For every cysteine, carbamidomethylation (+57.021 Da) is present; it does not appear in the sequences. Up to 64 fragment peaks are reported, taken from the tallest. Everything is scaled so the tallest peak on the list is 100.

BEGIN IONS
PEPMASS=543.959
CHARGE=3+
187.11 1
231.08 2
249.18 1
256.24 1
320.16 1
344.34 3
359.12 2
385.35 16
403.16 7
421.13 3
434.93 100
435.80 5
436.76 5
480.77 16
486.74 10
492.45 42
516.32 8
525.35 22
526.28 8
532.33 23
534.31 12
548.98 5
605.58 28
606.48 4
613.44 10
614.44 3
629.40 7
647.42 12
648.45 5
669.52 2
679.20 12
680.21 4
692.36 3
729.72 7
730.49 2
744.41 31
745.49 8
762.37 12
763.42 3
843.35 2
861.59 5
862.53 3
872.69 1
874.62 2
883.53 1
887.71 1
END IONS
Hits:
- GDTM[+15.9949]LIDVRPEVLR (99%)
Chemical formula: C69H120N20O23S
Theoretical neutral mass: 1628.8556 Da
Matched intensity: 79%
Bond coverage: 9 of 13
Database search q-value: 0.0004
Precursor neutral mass: 1628.855 Da
Fragment ions:
  385.35 y6^2
  403.16 b4-H2O
  421.13 b4
  434.93 y7^2
  486.74 y12^3
  492.45 y8^2
  516.32 y4 or b5-H2O
  525.35 y13^3
  534.31 b5
  605.58 y10^2
  613.44 y5
  614.44 y5 13C
  629.40 b6-H2O
  647.42 b6
  648.45 b6 13C
  679.20 y11^2
  729.72 y12^2
  744.41 b7-H2O
  745.49 b7-H2O 13C
  762.37 b7
  763.42 b7 13C
  861.59 b8
  862.53 b8 13C

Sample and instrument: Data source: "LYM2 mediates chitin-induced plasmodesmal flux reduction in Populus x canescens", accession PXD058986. Sampled organism(s): Populus tremula x Populus alba. Recorded for this sample: strain: INRA 717-1B4; material: leaf; extract: chitin bead affinity pull-down, SDS-PAGE gel slice in-gel tryptic digest. The digestion used trypsin. Run on LTQ Orbitrap Velos. Fragments were measured at unit resolution, so match them within 0.5 m/z.